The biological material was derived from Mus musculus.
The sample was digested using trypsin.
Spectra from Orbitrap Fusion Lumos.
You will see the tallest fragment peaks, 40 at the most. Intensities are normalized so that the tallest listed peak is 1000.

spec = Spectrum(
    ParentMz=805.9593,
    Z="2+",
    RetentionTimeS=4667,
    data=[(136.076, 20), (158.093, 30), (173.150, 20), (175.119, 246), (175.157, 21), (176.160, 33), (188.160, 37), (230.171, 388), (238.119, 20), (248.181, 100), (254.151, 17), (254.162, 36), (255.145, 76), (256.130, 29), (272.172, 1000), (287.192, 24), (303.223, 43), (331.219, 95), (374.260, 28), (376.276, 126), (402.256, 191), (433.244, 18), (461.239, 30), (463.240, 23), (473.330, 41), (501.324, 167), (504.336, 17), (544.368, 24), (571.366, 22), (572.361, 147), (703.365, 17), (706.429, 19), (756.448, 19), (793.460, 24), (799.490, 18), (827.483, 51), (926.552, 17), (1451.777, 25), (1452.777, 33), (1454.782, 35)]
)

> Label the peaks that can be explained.
175.119 y1, 272.172 y2, 331.219 b1, 402.256 b2, 501.324 b3, 572.361 b4, 756.448 b6, 827.483 b7, 926.552 b8, 158.093 y1-NH3, 254.162 y2-H2O, 255.145 y2-NH3, 463.240 y9-NH3++, 303.223 a1, 374.260 a2, 473.330 a3, 544.368 a4, 799.490 a7, 238.119 APS-H2O internal, 256.130 APS internal, 230.171 tag ion

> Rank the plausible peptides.
1) (+229.16)-TAVAPSAVNLADPR, almost certain

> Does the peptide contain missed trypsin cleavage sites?
No.

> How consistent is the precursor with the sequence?
Error +3.1 ppm vs. calculated m/z 805.9568.

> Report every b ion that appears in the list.
b1, b2, b3, b4, b6, b7 and b8.

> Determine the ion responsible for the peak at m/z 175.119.
The peak at m/z 175.119 comes from y1, that is, the last residue (R), charge 1+.